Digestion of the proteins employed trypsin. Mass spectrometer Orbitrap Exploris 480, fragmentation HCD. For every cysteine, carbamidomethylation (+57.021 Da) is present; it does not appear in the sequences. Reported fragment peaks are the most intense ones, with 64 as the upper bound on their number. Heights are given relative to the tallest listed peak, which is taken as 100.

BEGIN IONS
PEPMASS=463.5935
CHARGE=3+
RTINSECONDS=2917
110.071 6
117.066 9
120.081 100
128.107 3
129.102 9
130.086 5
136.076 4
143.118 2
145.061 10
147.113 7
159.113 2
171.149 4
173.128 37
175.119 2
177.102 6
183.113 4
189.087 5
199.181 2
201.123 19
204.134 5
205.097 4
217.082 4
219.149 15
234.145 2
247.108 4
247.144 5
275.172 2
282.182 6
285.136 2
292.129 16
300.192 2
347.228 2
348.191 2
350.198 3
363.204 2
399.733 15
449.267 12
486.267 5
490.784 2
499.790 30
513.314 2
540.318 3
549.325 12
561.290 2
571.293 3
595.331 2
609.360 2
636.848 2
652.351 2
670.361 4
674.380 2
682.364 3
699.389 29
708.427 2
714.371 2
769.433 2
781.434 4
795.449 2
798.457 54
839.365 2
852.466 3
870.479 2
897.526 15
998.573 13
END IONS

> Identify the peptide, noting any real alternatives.
SGFVTVVGRPNAGK
ID confidence: near certain

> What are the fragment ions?
ion	m/z
F immonium	120.081
y8	798.457
internal-VT-CO	173.128
y10^2+	499.790
y7	699.389
internal-VT	201.123
b3	292.129
y8^2+	399.733
y9	897.526
internal-FV-CO	219.149
y10	998.573
y11^2+	549.325
y9^2+	449.267
b2	145.061
a2	117.066
y1-H2O	129.102
y1	147.113
internal-GF-CO	177.102
internal-VTV-H2O	282.182
y5	486.267
internal-FV	247.144
y1-NH3	130.086
y2	204.134
internal-GF	205.097
y8-NH3	781.434
internal-VT-H2O	183.113
y7^2+	350.198
y7-NH3	682.364
y11-H2O^2+	540.318
y3	275.172
y10-H2O^2+	490.784
internal-FVT	348.191
internal-VTV	300.192